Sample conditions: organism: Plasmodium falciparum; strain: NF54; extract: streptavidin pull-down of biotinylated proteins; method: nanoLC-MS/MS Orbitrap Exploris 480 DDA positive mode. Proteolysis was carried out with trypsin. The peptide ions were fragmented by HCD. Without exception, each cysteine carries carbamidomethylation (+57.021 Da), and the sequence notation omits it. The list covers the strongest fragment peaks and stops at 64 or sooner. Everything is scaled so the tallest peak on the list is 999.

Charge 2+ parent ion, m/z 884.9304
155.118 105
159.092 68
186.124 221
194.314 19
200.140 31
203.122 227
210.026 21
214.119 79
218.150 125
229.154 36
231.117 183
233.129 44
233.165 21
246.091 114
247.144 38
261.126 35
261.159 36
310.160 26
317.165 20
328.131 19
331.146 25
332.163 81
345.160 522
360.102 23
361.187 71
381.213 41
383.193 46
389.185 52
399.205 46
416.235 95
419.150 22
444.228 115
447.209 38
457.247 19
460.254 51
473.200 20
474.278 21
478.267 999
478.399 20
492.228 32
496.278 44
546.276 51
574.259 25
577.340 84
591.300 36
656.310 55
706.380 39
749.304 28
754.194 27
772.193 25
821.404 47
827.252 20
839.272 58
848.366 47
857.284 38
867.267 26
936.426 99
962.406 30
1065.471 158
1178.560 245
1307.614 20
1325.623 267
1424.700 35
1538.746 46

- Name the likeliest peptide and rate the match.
  - VMNVFLEDDEVPYAK 99%

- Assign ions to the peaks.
  186.12 (internal NV-CO) | 200.14 (y2-H2O) | 203.12 (a2) | 214.12 (internal NV) | 218.15 (y2) | 231.12 (b2) | 233.13 (internal PY-CO) | 233.17 (internal FL-CO) | 246.09 (internal MN) | 247.14 (internal VF) | 261.13 (internal PY) | 261.16 (internal FL) | 317.17 (a3) | 328.13 (b3-NH3) | 332.16 (internal PYA) | 345.16 (b3) | 360.10 (internal EDD) | 361.19 (internal NVF) | 381.21 (y3) | 416.24 (a4) | 444.23 (b4) | 460.25 (y4-H2O) | 478.27 (y4) | 492.23 (internal MNVF) | 577.34 (y5) | 591.30 (b5) | 706.38 (y6) | 821.40 (y7) | 936.43 (y8) | 1065.47 (y9) | 1178.56 (y10) | 1307.61 (y11-H2O) | 1325.62 (y11) | 1424.70 (y12) | 1538.75 (y13)

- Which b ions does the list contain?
  b2, b3, b4 and b5.

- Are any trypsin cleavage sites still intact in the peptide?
  No missed sites.

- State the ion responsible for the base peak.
  Assignment for m/z 478.267: y4, i.e. the last 4 residues (PYAK), charge 1+.